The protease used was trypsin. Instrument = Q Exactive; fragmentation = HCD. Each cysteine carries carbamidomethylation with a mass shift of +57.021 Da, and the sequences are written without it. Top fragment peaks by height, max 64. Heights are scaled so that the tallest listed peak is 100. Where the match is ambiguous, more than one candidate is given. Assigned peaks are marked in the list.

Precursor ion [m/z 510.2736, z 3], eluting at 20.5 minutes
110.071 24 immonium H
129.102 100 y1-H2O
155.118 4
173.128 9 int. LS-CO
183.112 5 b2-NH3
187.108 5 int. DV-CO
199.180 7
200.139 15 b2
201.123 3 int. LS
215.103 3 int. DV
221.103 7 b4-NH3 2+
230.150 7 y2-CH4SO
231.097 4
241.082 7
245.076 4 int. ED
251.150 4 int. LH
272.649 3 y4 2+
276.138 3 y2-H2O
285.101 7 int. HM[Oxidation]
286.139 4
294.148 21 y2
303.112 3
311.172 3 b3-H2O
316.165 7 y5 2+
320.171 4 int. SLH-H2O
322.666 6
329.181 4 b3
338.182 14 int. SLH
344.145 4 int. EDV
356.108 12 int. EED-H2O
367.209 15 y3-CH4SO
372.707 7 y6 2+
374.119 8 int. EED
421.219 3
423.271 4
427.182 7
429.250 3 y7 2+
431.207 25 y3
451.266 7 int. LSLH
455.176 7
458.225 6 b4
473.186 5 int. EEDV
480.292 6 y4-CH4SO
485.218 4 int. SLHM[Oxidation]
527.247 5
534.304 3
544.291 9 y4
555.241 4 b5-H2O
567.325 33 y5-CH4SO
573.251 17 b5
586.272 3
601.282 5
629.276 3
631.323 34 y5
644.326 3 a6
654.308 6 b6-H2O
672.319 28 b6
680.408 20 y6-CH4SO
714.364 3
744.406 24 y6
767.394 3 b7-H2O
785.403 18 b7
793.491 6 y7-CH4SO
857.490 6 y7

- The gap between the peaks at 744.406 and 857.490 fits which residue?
  Delta = 113.084; match: leucine or isoleucine (L/I) (residue mass 113.084).

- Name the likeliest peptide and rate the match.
  AKEEDVLLSLHM[Oxidation]K (0.99)

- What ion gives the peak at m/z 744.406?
  Identity of m/z 744.406: y6 - the last 6 residues (LSLHMK), charge 1+.

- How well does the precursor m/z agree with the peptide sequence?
  From the calculated m/z, 510.2728, an error of +1.5 ppm follows.

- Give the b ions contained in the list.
  b2, b3, b4, b5, b6 and b7.